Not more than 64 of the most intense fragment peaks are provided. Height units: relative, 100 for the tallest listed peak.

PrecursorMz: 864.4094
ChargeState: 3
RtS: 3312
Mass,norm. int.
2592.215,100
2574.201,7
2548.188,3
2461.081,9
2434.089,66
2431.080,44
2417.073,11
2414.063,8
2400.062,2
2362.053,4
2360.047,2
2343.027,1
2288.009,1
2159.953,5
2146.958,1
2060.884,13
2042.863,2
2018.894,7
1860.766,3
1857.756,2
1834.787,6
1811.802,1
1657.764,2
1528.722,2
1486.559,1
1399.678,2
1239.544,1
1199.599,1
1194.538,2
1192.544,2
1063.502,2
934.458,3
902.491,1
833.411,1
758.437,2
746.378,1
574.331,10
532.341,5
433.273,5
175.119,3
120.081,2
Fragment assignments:
  175.119 y1+ +R
  574.331 y5+
  746.378 y7+ +GD
  833.411 y8+ +S
  934.458 y9+ +T
  1063.502 y10+ +E
  1192.544 y11+ +E
  433.273 b1+ +[TMTpro]-Q
  532.341 b2+ +V
  758.437 b4+ +PE
  902.491 b6+ +GS
  1399.678 b10+
  1528.722 b11+ +E
  1657.764 b12+ +E
  2042.863 y19-NH3+
  2400.062 b20-NH3+
  120.081 imm F
First choice: [TMTpro]-QVPEGSFQAEEETSGDQTLGR with a sodium ion in place of a proton (+21.982 Da); the site is not settled
Conf.: fairly confident, 90%
Next best: none found
Organism: Rattus norvegicus
Observed mass: 2590.206 Da

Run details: Sample from Rattus norvegicus. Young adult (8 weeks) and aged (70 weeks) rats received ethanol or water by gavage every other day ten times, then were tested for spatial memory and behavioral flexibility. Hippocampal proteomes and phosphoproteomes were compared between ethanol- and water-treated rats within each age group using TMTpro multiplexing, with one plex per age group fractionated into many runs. Recorded for this sample: material: hippocampus; time: aged (70 weeks old at start); tmt mix: ethanol gavage and water gavage rats; fraction: 5. Protease: trypsin. Instrument | Q Exactive HF.